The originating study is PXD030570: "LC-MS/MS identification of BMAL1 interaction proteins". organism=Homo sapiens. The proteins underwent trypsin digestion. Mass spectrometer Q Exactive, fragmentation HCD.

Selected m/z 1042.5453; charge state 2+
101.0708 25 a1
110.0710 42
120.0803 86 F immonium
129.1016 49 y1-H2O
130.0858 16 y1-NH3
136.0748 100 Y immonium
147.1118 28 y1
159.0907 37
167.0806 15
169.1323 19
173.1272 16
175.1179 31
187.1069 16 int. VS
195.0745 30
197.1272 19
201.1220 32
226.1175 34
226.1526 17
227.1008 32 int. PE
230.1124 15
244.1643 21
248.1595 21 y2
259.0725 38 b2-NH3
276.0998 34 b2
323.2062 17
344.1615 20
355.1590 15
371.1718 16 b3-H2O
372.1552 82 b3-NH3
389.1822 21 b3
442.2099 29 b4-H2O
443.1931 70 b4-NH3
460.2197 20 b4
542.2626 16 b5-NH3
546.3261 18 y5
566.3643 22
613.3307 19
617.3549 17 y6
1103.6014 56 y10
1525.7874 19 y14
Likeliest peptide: QM(ox)LAVSATYPEFLANALTK (confidence 0.99)
Mods: oxidation on M2
Formula: C94H150N22O29S
Bonds covered: 9 of 18
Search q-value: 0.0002
Precursor neutral mass: 2083.076 Da